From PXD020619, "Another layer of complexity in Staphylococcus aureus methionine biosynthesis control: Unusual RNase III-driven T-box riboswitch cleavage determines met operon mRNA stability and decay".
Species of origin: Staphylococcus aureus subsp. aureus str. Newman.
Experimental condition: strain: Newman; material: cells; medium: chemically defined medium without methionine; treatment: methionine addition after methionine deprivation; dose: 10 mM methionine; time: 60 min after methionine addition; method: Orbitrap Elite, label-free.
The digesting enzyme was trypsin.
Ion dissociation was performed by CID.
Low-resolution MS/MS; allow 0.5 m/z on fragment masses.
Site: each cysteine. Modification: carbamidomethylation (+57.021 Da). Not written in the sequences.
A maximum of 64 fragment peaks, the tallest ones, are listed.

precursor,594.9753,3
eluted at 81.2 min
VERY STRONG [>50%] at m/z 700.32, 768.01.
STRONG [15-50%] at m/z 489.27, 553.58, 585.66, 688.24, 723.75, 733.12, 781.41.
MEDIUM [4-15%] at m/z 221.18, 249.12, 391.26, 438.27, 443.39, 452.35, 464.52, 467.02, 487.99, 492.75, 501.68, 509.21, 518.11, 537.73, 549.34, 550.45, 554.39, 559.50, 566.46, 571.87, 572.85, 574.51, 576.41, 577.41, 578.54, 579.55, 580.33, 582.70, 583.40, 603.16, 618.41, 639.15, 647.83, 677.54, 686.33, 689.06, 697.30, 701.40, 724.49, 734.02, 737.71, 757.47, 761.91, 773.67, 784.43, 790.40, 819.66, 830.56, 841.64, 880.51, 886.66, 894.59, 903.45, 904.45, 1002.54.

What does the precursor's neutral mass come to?
Evaluating 3 × (m/z − 1.00728) gives 1781.904 Da.

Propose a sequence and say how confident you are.
- TFYQHILVYEVENK (prob. 99%)

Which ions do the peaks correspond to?
489.27 y4, 618.41 y5, 781.41 y6, 391.26 y6(2+), 880.51 y7, 686.33 y11(2+), 768.01 y12(2+), 841.64 y13(2+), 249.12 b2, 790.40 b6, 903.45 b7, 1002.54 b8, 501.68 b8(2+), 583.40 b9(2+), 647.83 b10(2+), 761.91 b12(2+), 221.18 a2

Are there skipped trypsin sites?
Zero.

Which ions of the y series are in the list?
y4, y5, y6, y7, y11, y12 and y13.

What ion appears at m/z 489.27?
Peak at m/z 489.27, assigned y4: the last 4 residues (VENK), charge 1+.

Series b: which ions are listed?
b2, b6, b7, b8, b9, b10 and b12.